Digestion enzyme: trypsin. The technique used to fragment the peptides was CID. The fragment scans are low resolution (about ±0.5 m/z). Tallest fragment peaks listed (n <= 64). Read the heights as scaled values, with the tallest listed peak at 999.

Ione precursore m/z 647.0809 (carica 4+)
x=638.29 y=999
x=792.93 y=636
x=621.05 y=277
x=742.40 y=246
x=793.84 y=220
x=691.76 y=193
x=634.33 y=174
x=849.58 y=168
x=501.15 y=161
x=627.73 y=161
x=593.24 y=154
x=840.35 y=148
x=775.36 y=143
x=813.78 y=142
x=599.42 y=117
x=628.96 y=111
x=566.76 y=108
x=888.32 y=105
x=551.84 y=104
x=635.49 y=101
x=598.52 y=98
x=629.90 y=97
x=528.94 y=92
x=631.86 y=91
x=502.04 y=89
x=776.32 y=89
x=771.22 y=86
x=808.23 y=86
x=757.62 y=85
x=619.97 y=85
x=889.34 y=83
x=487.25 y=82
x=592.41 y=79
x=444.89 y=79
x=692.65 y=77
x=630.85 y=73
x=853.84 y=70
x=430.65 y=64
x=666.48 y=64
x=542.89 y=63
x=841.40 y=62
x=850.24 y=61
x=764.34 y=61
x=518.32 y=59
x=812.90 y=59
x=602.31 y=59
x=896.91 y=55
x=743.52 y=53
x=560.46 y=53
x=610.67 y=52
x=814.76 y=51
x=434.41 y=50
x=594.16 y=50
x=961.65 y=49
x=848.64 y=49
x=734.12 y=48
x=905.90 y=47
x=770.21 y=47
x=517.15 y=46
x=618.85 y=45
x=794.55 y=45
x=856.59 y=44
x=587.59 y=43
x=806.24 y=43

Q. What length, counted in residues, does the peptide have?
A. It has 21 residues.

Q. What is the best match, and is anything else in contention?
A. KQFLEELLTTQCDRFSQEEIK
How sure: 99%

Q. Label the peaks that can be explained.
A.
y4 518.32
b9++ 551.84
b10++ 602.31
y10++ 627.73
b11++ 666.48
y11++ 691.76
y12++ 742.40
b6 or b13++ 775.36
y13++ 792.93
y14++ 849.58
b7 888.32

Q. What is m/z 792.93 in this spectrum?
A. m/z 792.93 is y13++: the last 13 residues (TTQCDRFSQEEIK), charge 2+.